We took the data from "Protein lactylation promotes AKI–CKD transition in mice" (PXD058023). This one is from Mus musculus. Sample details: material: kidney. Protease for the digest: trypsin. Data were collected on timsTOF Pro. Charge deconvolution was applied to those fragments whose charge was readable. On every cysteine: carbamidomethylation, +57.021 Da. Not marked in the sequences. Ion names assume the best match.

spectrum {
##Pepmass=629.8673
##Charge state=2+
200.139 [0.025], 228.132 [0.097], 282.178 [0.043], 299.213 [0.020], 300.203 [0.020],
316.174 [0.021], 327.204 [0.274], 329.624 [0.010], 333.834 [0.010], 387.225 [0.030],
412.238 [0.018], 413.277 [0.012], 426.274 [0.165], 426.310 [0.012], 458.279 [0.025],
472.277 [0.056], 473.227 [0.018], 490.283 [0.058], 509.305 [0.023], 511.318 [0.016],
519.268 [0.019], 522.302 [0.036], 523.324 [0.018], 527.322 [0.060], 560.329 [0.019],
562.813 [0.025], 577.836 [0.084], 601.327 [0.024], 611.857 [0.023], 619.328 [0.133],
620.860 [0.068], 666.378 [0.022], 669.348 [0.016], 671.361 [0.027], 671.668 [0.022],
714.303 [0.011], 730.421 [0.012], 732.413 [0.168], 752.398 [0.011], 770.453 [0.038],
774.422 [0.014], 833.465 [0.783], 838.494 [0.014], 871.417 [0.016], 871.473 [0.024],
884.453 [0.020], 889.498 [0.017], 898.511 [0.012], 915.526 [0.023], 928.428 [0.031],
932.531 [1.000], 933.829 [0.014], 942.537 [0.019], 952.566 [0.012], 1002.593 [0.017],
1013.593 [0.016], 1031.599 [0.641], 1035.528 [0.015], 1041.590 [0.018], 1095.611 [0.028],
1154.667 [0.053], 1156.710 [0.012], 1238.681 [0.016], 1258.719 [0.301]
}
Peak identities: 490.283: y3 +EK(+86.04)K, 619.328: y4 +E, 732.413: y5 +I, 833.465: y6 +T, 932.531: y7 +V, 1031.599: y8 +V, 228.132: b2 +NL, 327.204: b3 +V, 426.274: b4 +V, 527.322: b5 +T, 472.277: y3-18, 601.327: y4-18, 1013.593: y8-18, 509.305: b5-18, 1095.611: b9-17, 200.139: a2, 299.213: a3, 620.860: prec-18^2, 1258.719: prec, 413.277: int LVVT, 473.227: int EEK(+86.04)
Peptide candidates: {"NLVVTIEEK(+86.04)K": "80%", "NLVVTIEEKK(+86.04)": "5%"}
Same sequence; the site is what is uncertain.
Protein: Guanylate-binding protein 7 (Gbp7, Q91Z40)